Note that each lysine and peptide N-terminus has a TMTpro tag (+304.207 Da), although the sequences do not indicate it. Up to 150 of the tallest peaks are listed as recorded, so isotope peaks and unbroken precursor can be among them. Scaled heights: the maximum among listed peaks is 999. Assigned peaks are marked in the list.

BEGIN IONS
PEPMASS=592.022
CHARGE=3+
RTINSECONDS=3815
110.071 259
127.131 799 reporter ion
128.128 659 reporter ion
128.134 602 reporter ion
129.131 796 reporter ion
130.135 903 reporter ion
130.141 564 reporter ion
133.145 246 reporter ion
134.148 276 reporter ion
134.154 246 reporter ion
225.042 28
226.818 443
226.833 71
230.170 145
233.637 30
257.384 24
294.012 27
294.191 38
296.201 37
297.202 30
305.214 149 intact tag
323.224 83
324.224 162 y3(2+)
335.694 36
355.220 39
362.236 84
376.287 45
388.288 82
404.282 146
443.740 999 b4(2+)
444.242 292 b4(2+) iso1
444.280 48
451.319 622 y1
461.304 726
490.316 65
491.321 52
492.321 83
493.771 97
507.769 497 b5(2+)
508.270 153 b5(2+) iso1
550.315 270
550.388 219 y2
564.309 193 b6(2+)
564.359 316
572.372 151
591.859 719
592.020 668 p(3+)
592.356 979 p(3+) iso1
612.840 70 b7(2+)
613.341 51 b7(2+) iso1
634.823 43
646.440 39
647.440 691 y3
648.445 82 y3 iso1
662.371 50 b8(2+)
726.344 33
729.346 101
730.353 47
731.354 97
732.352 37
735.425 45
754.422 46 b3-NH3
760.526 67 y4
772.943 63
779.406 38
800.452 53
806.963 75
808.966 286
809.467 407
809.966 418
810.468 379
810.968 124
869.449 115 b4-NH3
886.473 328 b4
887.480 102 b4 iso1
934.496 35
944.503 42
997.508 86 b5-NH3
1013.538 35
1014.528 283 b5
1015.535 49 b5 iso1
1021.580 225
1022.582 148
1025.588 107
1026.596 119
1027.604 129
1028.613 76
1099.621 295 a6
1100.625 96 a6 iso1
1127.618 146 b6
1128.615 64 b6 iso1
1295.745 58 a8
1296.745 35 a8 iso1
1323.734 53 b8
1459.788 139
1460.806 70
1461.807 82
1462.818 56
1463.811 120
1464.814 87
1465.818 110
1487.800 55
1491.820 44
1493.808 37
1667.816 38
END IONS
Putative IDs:
  RFYDQLPVK (0.99)
Mods: only the fixed ones
Molecular formula: C71[13C]14H134N16[15N]4O20
Monoisotopic mass: 1773.0434 Da
Explained intensity: 61%
Bond coverage: 5 of 8
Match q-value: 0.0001
Precursor neutral mass: 1773.044 Da
Order taken from the database: R1-D4

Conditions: The protein sample was treated with trypsin for digestion. MS used: Orbitrap Fusion Lumos.